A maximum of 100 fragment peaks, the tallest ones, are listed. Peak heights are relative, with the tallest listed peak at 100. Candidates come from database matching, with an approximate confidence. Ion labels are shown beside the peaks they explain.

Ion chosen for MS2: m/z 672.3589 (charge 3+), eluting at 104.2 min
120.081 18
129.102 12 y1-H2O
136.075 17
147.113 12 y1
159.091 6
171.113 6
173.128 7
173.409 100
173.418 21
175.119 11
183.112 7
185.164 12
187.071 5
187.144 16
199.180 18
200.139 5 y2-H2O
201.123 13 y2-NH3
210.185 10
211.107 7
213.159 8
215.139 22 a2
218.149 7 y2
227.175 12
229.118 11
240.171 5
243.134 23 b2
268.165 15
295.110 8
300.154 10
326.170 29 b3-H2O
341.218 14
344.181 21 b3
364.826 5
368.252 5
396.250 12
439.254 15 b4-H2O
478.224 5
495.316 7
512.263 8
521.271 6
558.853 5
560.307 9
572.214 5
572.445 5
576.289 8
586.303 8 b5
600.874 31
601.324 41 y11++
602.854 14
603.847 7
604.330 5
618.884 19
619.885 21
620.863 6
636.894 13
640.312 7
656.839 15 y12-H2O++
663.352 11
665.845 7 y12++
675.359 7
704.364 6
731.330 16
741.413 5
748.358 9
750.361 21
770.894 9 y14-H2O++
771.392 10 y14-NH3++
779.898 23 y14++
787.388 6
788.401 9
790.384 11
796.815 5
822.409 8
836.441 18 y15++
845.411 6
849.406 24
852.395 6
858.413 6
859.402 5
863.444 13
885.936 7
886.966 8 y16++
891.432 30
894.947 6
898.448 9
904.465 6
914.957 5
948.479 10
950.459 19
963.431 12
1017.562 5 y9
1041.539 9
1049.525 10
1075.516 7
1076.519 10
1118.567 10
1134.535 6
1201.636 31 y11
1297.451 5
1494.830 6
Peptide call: (+27.99)-TITLEVEPSDTIENVKAK
Est. probability: 0.75
Close rivals: T(+27.99)ITLEVEPSDTIENVKAK, 0.05
Localization is not certain.
Precursor neutral mass: 2014.055 Da

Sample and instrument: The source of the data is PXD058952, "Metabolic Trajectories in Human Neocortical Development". The origin of the sample is Homo sapiens. Peptides were produced with trypsin as the protease. Acquisition details: instrument Orbitrap Fusion, fragmentation HCD.